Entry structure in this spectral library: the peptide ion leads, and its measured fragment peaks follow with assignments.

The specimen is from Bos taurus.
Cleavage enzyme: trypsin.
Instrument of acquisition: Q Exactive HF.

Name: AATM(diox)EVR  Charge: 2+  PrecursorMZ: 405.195
(387.206,100) (115.087,28) [a2] (129.102,22) (204.134,19) (143.081,19) [b2] (667.305,18) [y5]
(175.119,17) [y1] (360.671,14) [y6-H2O++] (566.260,14) [y4] (70.066,14) (86.097,13) (147.113,13)
(458.235,13) (110.071,12) (334.158,12) [y5++] (301.129,12) (74.060,11) [imm. T] (276.174,10)
(136.076,10) (84.081,10) (403.228,9) [y3] (84.045,9) [imm. E-H2O] (396.189,9) [p-H2O++] (274.187,8) [y2]
(187.127,7) (374.669,7) (186.124,6) (284.103,6) (339.150,6) (232.140,5)
(456.730,5) (130.086,5) (273.134,5) (166.061,4) (72.081,4) [imm. V] (325.152,4) [y5-H2O++]
(212.969,4) (173.092,4) (247.075,4) (229.622,4) (102.055,4) [imm. E] (157.097,4)
(265.086,4) (553.271,3) (275.171,3) (226.118,3) [b3-H2O] (388.193,3) (677.290,3)
(158.092,3) [y1-NH3] (60.056,3) (244.127,3) [b3] (350.690,3) (341.184,3) (738.349,2) [y6]
(87.055,2) (88.040,2) (259.112,2) (120.081,2) (572.278,2) (455.224,2)
(228.115,2) (387.141,2) (373.188,2) (183.078,2)
Estimated confidence: 0.90